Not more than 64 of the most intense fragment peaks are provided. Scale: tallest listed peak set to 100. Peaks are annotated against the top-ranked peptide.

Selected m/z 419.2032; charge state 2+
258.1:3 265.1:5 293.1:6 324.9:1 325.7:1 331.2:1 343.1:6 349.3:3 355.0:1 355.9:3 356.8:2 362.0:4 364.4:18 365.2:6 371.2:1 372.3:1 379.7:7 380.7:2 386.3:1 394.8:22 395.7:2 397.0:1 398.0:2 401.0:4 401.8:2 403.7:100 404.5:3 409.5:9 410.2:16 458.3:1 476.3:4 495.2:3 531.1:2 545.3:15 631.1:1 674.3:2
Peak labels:
ion	m/z
y3+ +PVK	343.1
y5+ +SD	545.3
y6+ +E	674.3
b2+ +YE	293.1
b4+ +SD	495.2
a2+	265.1
prec-H2O++	410.2
Candidates:
  YESDPVK, probability 0.95
PTMs: none
Mass error: +0.3 ppm
Bonds covered: 3 of 6
From protein: DNA topoisomerase 2-beta (TOP2B, Q02880)
Residues: 1103-1109
Peptide ends: one end was not made by the enzyme
Order not shown by the fragments: S3-D4, P5-K7

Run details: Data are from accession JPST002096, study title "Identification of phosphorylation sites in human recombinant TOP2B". Species: Homo sapiens. In vitro kinase assay, SDS-PAGE, TOP2B band excised; in-gel reduction (TCEP), alkylation (iodoacetamide), trypsin digestion; nano C18 LC, 60 min gradient; LTQ-Orbitrap Velos Pro, positive mode, top-10 data-dependent CID; Mascot phosphosite search. Conditions of this sample: strain: HEK293 (protein source); material: recombinant deubiquitinated TOP2B protein, gel band; treatment: none (ERK storage buffer); method: nano C18 LC-MS/MS, LTQ-Orbitrap Velos Pro, CID top-10. Digest: trypsin. The fragmentation method was CID. The fragment scans are low resolution (about ±0.5 m/z).